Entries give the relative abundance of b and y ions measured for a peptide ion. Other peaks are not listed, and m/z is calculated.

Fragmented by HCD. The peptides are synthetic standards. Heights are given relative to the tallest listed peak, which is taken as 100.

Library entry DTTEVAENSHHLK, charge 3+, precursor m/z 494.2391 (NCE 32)
(147.113 26) (y_1)
(217.082 48) (b_2)
(260.197 25) (y_2)
(311.177 4) (y_5++)
(368.198 15) (y_6++)
(397.256 32) (y_3)
(432.720 21) (y_7++)
(468.238 91) (y_8++)
(517.773 100) (y_9++)
(534.315 15) (y_4)
(582.294 58) (y_10++)
(621.347 22) (y_5)
(632.818 88) (y_11++)
(735.390 40) (y_6)
(864.432 48) (y_7)
(935.469 77) (y_8)
(1034.538 40) (y_9)

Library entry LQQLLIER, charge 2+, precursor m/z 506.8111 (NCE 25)
(175.119 3) (y_1)
(242.150 46) (b_2)
(304.162 7) (y_2)
(370.208 12) (b_3)
(386.240 2) (y_6++)
(417.246 13) (y_3)
(450.269 9) (y_7++)
(483.293 5) (b_4)
(530.330 21) (y_4)
(596.377 3) (b_5)
(643.414 24) (y_5)
(709.461 1) (b_6)
(771.472 100) (y_6)
(899.531 3) (y_7)

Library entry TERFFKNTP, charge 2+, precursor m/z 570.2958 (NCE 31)
(116.071 61) (y_1)
(217.118 43) (y_2)
(462.240 29) (b_7++)
(512.764 100) (b_8++)
(681.336 45) (b_5)
(809.430 72) (b_6)
(923.473 49) (b_7)

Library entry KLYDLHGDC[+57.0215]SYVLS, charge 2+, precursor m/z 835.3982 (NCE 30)
(106.050 3) (y_1)
(110.071 9) (immonium H)
(219.134 28) (y_2)
(242.186 6) (b_2)
(318.202 3) (y_3)
(405.250 3) (b_3)
(471.738 3) (b_8++)
(520.277 8) (b_4)
(551.753 14) (b_9++)
(595.269 41) (b_10++)
(633.361 7) (b_5)
(676.801 100) (b_11++)
(726.335 83) (b_12++)
(770.420 15) (b_6)
(782.877 24) (b_13++)
(827.441 4) (b_7)
(942.468 6) (b_8)
(1037.436 3) (y_9)
(1102.499 5) (b_9)
(1189.531 9) (b_10)
(1352.594 16) (b_11)
(1451.662 10) (b_12)

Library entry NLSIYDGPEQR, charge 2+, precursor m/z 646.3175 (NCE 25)
(175.119 3) (y_1)
(228.134 71) (b_2)
(303.178 5) (y_2)
(315.166 20) (b_3)
(428.250 6) (b_4)
(432.220 1) (y_3)
(432.696 5) (y_7++)
(489.238 2) (y_8++)
(529.273 10) (y_4)
(532.754 4) (y_9++)
(586.294 50) (y_5)
(589.296 4) (y_10++)
(591.314 4) (b_5)
(701.321 38) (y_6)
(706.341 3) (b_6)
(763.362 1) (b_7)
(864.385 100) (y_7)
(977.469 37) (y_8)
(989.457 1) (b_9)
(1064.501 98) (y_9)
(1117.516 1) (b_10)

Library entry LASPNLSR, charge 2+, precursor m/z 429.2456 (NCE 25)
(175.119 6) (y_1)
(185.128 52) (b_2)
(262.151 3) (y_2)
(272.160 19) (b_3)
(293.669 50) (y_5++)
(337.185 59) (y_6++)
(375.235 11) (y_3)
(489.278 14) (y_4)
(586.331 79) (y_5)
(673.363 100) (y_6)
(744.400 41) (y_7)

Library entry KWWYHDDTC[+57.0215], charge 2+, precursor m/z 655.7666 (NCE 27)
(179.048 100) (y_1)
(280.096 58) (y_2)
(315.182 19) (b_2)
(395.123 9) (y_3)
(401.195 2) (b_5++)
(458.709 7) (b_6++)
(501.261 24) (b_3)
(510.150 8) (y_4)
(516.222 32) (b_7++)
(566.746 52) (b_8++)
(591.719 3) (y_8++)
(664.324 21) (b_4)
(801.383 25) (b_5)
(810.272 47) (y_6)
(916.410 17) (b_6)
(996.352 77) (y_7)
(1031.437 33) (b_7)
(1132.485 33) (b_8)
(1182.431 71) (y_8)

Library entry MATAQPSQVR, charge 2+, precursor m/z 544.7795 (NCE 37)
(175.119 10) (y_1)
(203.085 18) (b_2)
(274.187 4) (y_2)
(293.669 3) (y_5++)
(304.133 12) (b_3)
(375.170 3) (b_4)
(402.246 2) (y_3)
(489.278 4) (y_4)
(586.331 100) (y_5)
(714.389 20) (y_6)
(785.426 17) (y_7)
(886.474 22) (y_8)
(957.511 9) (y_9)

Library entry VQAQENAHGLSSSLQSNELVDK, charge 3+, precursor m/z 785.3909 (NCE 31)
(147.113 16) (y_1)
(228.134 100) (b_2)
(262.140 47) (y_2)
(299.171 19) (b_3)
(361.208 27) (y_3)
(468.220 3) (b_9++)
(474.292 23) (y_4)
(524.762 1) (b_10++)
(556.273 2) (b_5)
(603.335 8) (y_5)
(717.378 14) (y_6)
(775.882 2) (b_15++)
(804.410 44) (y_7)
(807.410 16) (y_15++)
(842.929 2) (y_16++)
(878.411 3) (b_8)
(899.950 8) (y_17++)
(932.468 29) (y_8)
(964.471 10) (y_18++)
(1028.501 10) (y_19++)
(1045.552 11) (y_9)
(1047.016 4) (b_20++)
(1048.517 4) (b_10)
(1064.019 70) (y_20++)
(1128.049 3) (y_21++)
(1132.584 9) (y_10)
(1219.616 10) (y_11)
(1306.649 22) (y_12)
(1309.613 3) (b_13)
(1419.733 5) (y_13)
(1422.697 2) (b_14)
(1476.754 21) (y_14)
(1613.813 5) (y_15)
(1684.850 2) (y_16)

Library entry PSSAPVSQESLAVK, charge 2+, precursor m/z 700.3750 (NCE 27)
(147.113 28) (y_1)
(185.092 22) (b_2)
(246.181 9) (y_2)
(272.124 20) (b_3)
(343.161 44) (b_4)
(529.298 19) (y_10++)
(539.282 9) (b_6)
(861.468 17) (y_8)
(1057.589 100) (y_10)
(1215.658 17) (y_12)
(1302.690 13) (y_13)

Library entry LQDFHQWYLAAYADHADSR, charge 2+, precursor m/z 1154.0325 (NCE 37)
(175.119 14) (y_1)
(242.150 14) (b_2)
(262.151 83) (y_2)
(357.177 30) (b_3)
(377.178 9) (y_3)
(448.215 6) (y_4)
(585.274 100) (y_5)
(641.304 22) (b_5)
(700.301 6) (y_6)
(769.363 22) (b_6)
(771.338 11) (y_7)
(934.401 17) (y_8)
(955.442 10) (b_7)
(1005.438 17) (y_9)
(1076.476 23) (y_10)
(1189.560 18) (y_11)
(1352.623 21) (y_12)
(1538.702 17) (y_13)
(1666.761 7) (y_14)

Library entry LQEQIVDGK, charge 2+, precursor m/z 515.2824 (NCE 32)
(147.113 56) (y_1)
(204.134 41) (y_2)
(242.150 54) (b_2)
(319.161 30) (y_3)
(371.193 14) (b_3)
(418.230 31) (y_4)
(458.740 11) (y_8++)
(531.314 22) (y_5)
(659.372 15) (y_6)
(788.415 100) (y_7)
(916.473 18) (y_8)

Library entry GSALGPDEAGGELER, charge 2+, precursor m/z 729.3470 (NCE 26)
(145.061 1) (b_2)
(175.119 4) (y_1)
(216.098 30) (b_3)
(304.162 3) (y_2)
(329.182 17) (b_4)
(386.203 15) (b_5)
(417.246 4) (y_3)
(483.256 1) (b_6)
(536.749 41) (y_10++)
(546.288 2) (y_4)
(565.260 49) (y_11++)
(598.283 1) (b_7)
(603.310 5) (y_5)
(621.802 37) (y_12++)
(657.320 11) (y_13++)
(660.331 29) (y_6)
(700.836 1) (y_14++)
(727.326 3) (b_8)
(731.368 25) (y_7)
(798.363 3) (b_9)
(855.384 1) (b_10)
(860.411 11) (y_8)
(912.406 1) (b_11)
(975.438 5) (y_9)
(1041.448 1) (b_12)
(1072.491 74) (y_10)
(1129.512 100) (y_11)
(1154.532 1) (b_13)
(1242.596 5) (y_12)
(1283.575 1) (b_14)
(1313.633 1) (y_13)